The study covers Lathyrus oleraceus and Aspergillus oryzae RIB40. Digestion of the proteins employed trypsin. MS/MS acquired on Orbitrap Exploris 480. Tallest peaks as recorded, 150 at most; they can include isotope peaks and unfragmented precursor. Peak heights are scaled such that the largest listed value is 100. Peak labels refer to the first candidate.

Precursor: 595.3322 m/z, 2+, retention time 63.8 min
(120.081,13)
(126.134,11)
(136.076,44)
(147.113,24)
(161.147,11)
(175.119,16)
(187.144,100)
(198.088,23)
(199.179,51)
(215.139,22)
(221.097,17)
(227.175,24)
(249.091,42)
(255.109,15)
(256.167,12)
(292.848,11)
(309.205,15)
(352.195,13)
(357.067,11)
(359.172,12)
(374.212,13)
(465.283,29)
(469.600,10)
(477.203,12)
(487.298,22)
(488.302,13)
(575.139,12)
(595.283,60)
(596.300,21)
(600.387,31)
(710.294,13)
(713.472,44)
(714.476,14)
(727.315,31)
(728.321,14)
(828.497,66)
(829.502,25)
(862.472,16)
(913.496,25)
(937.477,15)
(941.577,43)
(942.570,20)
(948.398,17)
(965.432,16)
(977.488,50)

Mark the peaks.
175.12 -> y1; 221.10 -> a2; 249.09 -> b2; 374.21 -> y3; 477.20 -> b4; 487.30 -> y4; 488.30 -> y4 M+1; 600.39 -> y5; 713.47 -> y6; 714.48 -> y6 M+1; 828.50 -> y7; 829.50 -> y7 M+1; 941.58 -> y8

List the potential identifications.
M(+15.99)TLDLLLQAR
Certainty: very high, 99%
Other possibilities: none found

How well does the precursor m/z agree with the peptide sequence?
The m/z should be 595.3341 in theory, so the error is -3.2 ppm.